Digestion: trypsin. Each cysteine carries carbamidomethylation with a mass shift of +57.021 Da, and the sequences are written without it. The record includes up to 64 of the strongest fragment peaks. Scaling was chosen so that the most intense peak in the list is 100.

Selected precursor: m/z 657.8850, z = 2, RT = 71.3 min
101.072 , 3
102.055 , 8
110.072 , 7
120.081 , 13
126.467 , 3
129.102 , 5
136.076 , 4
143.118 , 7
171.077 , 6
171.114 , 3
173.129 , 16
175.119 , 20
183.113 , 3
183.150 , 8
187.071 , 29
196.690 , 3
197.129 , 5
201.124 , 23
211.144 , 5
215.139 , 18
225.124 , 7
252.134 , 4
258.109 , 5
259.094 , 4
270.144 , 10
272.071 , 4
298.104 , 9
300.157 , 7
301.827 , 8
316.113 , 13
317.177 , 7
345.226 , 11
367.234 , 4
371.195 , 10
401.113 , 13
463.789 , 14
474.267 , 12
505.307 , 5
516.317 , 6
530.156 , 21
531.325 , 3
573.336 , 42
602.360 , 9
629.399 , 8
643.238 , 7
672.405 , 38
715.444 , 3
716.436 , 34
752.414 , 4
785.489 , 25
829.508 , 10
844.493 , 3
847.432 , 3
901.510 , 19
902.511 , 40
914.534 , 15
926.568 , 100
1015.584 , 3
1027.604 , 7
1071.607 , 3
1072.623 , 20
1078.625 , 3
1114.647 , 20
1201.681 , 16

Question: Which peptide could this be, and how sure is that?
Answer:
1. ISSTPISLLIDR (0.99)

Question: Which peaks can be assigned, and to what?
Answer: 173.129 = a2, 175.119 = y1, 183.113 = b2-H2O, 201.124 = b2, 270.144 = b3-H2O, 371.195 = b4-H2O, 463.789 = y8²⁺, 505.307 = y9-H2O²⁺, 516.317 = y4, 629.399 = y5, 716.436 = y6, 829.508 = y7, 926.568 = y8, 1027.604 = y9, 1114.647 = y10, 1201.681 = y11
Likely interfering peptide: EIGIGELATVVGR [z=2] - 300.157 = b3, 531.325 = y5, 602.360 = y6, 715.444 = y7, 844.493 = y8, 901.510 = y9